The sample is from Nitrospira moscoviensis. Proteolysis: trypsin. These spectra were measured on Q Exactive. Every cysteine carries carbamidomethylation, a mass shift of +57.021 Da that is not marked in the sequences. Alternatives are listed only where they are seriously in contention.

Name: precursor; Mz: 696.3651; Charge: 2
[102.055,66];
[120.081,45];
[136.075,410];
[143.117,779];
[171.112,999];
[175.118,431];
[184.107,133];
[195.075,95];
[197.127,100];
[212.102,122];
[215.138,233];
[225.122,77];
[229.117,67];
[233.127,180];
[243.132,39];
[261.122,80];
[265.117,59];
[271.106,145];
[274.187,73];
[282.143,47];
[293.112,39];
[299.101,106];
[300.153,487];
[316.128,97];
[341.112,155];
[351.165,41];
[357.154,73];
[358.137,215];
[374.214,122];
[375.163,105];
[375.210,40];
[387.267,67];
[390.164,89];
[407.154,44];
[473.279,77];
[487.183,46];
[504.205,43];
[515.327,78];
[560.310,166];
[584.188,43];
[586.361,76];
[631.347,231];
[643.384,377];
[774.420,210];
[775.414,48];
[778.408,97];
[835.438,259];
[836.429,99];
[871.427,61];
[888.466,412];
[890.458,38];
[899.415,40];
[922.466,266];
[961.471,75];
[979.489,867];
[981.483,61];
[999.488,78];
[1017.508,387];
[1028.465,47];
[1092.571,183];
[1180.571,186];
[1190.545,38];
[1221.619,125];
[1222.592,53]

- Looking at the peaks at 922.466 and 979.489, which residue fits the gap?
  Between the peaks lies a gap of 57.023, matching glycine (G), for which the residue mass is 57.021.

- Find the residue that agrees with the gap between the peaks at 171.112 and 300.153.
  A gap of 129.041 fits glutamate (E), residue mass 129.043.

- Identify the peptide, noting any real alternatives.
  AVEIGSGFASVAQR
Match confidence: almost certain, 99%

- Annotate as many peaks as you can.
  m/z 102.055: imm(E)
m/z 120.081: imm(F)
m/z 143.117: a2
m/z 171.112: b2
m/z 175.118: y1
m/z 215.138: internal EI-CO
m/z 225.122: internal EI-H2O
m/z 229.117: internal VE
m/z 243.132: internal EI
m/z 282.143: b3-H2O
m/z 300.153: b3
m/z 374.214: y3
m/z 473.279: y4
m/z 560.310: y5
m/z 631.347: y6
m/z 778.408: y7
m/z 835.438: y8
m/z 922.466: y9
m/z 961.471: y10-H2O
m/z 979.489: y10
m/z 1092.571: y11
m/z 1221.619: y12
Probably mixed in: NPYENMGAQLVR, charge 2, m/z 696.34; its peaks: b2 212.102, y2 274.187, b3 375.163, y3 387.267, b4 504.205, y4 515.327, y5 586.361, y6 643.384, y7 774.420, y8 888.466, y9 1017.508, y10 1180.571